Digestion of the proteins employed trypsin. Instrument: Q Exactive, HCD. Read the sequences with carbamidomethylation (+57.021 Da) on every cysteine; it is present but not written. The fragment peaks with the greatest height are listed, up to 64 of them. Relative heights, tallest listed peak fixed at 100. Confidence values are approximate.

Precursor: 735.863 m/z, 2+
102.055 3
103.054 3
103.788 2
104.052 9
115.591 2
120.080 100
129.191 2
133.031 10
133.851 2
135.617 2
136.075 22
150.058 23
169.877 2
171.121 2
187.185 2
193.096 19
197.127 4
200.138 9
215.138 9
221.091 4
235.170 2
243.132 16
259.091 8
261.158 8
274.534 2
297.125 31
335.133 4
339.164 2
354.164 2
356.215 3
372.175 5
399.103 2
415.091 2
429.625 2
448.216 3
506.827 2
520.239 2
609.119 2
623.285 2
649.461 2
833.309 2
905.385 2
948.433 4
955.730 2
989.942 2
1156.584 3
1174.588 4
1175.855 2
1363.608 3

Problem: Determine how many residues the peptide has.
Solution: A total of 12 residues.

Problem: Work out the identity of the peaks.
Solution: 150.058 = y1 +M | 297.125 = y2 +F | 221.091 = b2 +GY | 335.133 = b3 +N | 448.216 = b4 +I | 948.433 = b8 | 1174.588 = b10 +LL | 1156.584 = b10-H2O | 193.096 = a2 | 215.138 = int IE-CO | 243.132 = int IE | 259.091 = int EE | 261.158 = int LF | 354.164 = int IEE-H2O | 356.215 = int IEL | 372.175 = int IEE | 520.239 = int YNIE | 102.055 = Imm-E | 104.052 = Imm-M | 120.080 = Imm-F | 136.075 = Imm-Y

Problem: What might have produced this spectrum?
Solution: GYNIEEIELLFM
Match probability: 99%